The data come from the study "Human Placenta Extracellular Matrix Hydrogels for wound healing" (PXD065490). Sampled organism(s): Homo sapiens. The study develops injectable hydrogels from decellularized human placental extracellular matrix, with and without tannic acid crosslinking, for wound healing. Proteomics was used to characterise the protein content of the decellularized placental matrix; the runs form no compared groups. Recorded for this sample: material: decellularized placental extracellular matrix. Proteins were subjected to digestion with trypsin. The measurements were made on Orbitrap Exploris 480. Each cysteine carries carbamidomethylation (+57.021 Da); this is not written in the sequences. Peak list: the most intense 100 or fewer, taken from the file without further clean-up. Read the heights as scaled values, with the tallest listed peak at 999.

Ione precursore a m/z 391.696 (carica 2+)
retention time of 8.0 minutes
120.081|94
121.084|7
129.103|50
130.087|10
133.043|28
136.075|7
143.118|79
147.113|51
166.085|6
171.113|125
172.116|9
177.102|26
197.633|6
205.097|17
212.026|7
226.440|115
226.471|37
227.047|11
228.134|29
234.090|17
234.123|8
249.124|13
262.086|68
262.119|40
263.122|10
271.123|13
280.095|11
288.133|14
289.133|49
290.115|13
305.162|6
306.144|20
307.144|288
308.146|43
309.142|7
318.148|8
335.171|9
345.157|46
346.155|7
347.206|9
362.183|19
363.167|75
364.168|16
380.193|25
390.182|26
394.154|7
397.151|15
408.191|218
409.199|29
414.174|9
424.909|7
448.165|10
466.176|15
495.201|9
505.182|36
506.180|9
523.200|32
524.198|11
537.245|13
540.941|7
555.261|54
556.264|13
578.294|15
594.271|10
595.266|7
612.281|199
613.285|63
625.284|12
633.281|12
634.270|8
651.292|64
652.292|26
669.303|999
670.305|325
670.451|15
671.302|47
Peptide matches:
1. IGGFTCK (prob. 0.50)
2. LGGFTCK (prob. 0.50)
Fragment matches (first sequence): 147.11: y1; 307.14: y2; 408.19: y3; 555.26: y4; 612.28: y5; 669.30: y6; 171.11: b2; 228.13: b3; 129.10: y1-H2O; 130.09: y1-NH3; 289.13: y2-H2O; 290.12: y2-NH3; 390.18: y3-H2O; 537.25: y4-H2O; 594.27: y5-H2O; 651.29: y6-H2O; 143.12: a2; 177.10: int GF-CO; 205.10: int GF; 234.09: int TC-CO; 249.12: int FT; 262.09: int TC; 262.12: int GGF; 288.13: int GFT-H2O; 306.14: int GFT; 363.17: int GGFT; 466.18: int GFTC; 120.08: imm. F; 133.04: imm. C(cam); 121.08: imm. F iso1; 172.12: b2 iso1; 263.12: int GGF iso1; 308.15: y2 iso1; 364.17: int GGFT iso1; 556.26: y4 iso1; 613.29: y5 iso1; 652.29: y6-H2O iso1; 670.31: y6 iso1